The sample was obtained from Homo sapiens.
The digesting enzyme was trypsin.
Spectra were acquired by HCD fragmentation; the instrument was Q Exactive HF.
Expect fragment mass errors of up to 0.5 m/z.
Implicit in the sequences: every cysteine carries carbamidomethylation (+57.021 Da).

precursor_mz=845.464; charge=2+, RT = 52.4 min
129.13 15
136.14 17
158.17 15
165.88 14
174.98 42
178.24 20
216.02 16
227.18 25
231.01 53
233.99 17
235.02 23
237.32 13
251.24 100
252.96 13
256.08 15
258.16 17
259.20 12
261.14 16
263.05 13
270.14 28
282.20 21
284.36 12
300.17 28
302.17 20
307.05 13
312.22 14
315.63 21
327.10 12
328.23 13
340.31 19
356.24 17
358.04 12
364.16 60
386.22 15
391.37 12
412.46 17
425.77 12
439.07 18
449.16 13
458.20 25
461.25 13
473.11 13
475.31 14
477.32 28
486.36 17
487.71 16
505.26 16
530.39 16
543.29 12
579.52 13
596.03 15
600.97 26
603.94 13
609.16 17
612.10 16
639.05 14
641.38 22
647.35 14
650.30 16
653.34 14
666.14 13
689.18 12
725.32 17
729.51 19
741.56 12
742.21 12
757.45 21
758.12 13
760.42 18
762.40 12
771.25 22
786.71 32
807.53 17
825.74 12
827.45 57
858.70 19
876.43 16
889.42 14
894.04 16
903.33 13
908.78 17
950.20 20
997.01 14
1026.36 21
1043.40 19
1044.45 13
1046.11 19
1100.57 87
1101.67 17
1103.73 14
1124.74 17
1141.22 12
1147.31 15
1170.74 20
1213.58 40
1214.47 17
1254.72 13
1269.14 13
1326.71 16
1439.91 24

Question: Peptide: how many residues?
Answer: 14 amino acid residues.

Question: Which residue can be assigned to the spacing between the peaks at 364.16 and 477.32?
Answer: gap=113.16; residue=leucine or isoleucine (L/I); residue mass=113.08

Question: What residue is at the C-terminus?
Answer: Arginine, R.

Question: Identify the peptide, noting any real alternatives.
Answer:
1) LHLLLGPCTPIHYR, probability 0.98

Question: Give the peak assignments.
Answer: {"y_1 +R": 174.98, "y_3 +HY": 475.31, "y_6 +TPI": 786.71, "y_8 +PC": 1043.40, "y_9 +G": 1100.57, "y_10 +L": 1213.58, "y_11 +L": 1326.71, "y_12 +L": 1439.91, "b_2 +LH": 251.24, "b_3 +L": 364.16, "b_4 +L": 477.32, "b_6 +LG": 647.35, "y_3-NH3": 458.20, "imm. Y": 136.14, "y_8 isotope": 1044.45, "y_9 isotope": 1101.67, "y_10 isotope": 1214.47}

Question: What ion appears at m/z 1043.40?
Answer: The annotation at m/z 1043.40 is y_8, which stands for the last 8 residues (PCTPIHYR), charge 1+.

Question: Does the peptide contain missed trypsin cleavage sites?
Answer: The peptide contains none.

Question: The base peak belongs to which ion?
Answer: m/z 251.24, ion b_2, the first 2 residues (LH), charge 1+.

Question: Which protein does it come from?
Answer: Flavin-containing monooxygenase 5 (FMO5, P49326), residues 461 to 474.